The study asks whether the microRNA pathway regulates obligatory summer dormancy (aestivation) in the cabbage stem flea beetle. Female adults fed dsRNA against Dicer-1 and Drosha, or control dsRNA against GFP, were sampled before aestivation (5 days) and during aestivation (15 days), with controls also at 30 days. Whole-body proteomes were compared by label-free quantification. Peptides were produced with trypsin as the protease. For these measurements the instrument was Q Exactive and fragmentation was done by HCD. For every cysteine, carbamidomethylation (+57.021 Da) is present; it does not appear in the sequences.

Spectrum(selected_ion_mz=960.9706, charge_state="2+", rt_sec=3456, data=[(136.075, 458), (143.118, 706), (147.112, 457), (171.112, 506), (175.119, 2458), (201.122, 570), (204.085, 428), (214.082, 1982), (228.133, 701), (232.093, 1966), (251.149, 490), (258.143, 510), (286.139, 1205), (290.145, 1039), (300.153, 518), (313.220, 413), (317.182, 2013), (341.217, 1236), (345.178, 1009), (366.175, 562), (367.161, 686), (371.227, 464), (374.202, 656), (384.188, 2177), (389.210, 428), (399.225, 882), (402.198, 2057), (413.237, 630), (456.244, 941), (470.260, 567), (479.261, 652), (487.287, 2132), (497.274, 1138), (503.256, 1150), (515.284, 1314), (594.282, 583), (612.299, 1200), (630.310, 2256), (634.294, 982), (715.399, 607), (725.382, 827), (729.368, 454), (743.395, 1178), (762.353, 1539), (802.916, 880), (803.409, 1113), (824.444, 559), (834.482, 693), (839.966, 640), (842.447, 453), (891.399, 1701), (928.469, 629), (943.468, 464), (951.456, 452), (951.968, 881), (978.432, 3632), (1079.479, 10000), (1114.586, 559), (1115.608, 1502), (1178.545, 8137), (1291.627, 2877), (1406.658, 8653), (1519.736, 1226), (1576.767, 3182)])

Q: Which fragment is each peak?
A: y1 = 175.119; y2 = 290.145; y3 = 389.210; y4 = 503.256; y5 = 634.294; y6 = 762.353; y7 = 891.399; y8 = 978.432; y9 = 1079.479; y10 = 1178.545; y11 = 1291.627; y12 = 1406.658; y13 = 1519.736; y14 = 1576.767; b3 = 232.093; b4 = 345.178; b5 = 402.198; b6 = 515.284; b7 = 630.310; b8 = 743.395; b3-H2O = 214.082; b5-H2O = 384.188; b6-H2O = 497.274; b7-H2O = 612.299; b8-H2O = 725.382; b9-H2O = 824.444; a4 = 317.182; a5 = 374.202; a6 = 487.287; a8 = 715.399; prec-H2O^2+ = 951.968; int(GL-CO) = 143.118; int(GL) = 171.112; int(VT) = 201.122; int(GLG) = 228.133; int(SGL) = 258.143; int(GID) = 286.139; int(GLGI) = 341.217; int(LGID) = 399.225

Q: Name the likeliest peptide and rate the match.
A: SSGLGIDIVTSEQMNVDR
Assignment confidence: firm, 99%
Alternative assignments: nothing close

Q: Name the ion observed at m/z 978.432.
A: At m/z 978.432 the ion is y8, which denotes the last 8 residues (SEQMNVDR), charge 1+.

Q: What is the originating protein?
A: Apolipophorin (PSYICH_LOCUS3168, A0A9P0CET2), residues 2271 to 2288.

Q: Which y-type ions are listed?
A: y1, y2, y3, y4, y5, y6, y7, y8, y9, y10, y11, y12, y13 and y14.

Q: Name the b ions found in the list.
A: b3, b4, b5, b6, b7 and b8.